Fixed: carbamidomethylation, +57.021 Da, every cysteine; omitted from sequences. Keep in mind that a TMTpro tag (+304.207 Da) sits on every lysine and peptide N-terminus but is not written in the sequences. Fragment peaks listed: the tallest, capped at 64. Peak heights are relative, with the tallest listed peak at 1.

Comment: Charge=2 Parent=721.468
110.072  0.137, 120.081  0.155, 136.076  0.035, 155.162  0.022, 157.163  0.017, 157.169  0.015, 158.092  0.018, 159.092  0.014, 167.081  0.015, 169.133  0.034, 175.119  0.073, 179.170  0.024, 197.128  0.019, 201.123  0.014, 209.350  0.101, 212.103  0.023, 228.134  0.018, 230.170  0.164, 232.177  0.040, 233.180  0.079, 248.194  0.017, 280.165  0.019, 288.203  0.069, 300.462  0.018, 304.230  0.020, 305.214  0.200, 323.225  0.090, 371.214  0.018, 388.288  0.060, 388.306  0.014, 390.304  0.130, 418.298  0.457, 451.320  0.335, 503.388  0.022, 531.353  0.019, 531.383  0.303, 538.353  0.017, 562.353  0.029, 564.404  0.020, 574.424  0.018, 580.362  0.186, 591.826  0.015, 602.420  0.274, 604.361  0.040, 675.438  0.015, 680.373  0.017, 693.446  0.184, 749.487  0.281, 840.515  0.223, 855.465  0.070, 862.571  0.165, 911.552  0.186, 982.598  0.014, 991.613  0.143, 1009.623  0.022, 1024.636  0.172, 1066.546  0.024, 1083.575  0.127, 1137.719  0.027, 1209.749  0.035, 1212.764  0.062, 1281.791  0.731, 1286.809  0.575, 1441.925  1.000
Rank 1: LLAFLEK
Confidence in the match: high
Molecular formula: C57[13C]14H118N10[15N]4O16
Monoisotopic mass: 1440.9201 Da
Intensity explained: 60%
Backbone bonds with an ion: 6 of 6
Taxon: Python bivittatus
Neutral mass: 1440.921 Da
Residues whose order the peaks leave open: none
Marked peaks: 1441.925 (precursor) | 418.298 (b1) | 451.320 (y1) | 531.383 (b2) | 749.487 (b4) | 602.420 (b3) | 840.515 (y4) | 305.214 (intact tag) | 911.552 (y5) | 580.362 (y2) | 693.446 (y3) | 1024.636 (y6) | 862.571 (b5) | 120.081 (imm(F)) | 991.613 (b6) | 390.304 (a1) | 562.353 (y2-H2O) | 503.388 (a2) | 574.424 (a3) | 675.438 (y3-H2O)

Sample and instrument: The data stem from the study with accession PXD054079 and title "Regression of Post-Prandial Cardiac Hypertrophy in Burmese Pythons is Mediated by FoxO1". Organism of origin: Python bivittatus. Experimental condition: material: heart ventricle tissue; mixed: pooled feeding timepoints (TMT multiplex). Protein cleavage by trypsin. Mass spectrometer: Q Exactive HF-X. Fragment m/z values are singly charged equivalents where a charge could be assigned, and as recorded otherwise.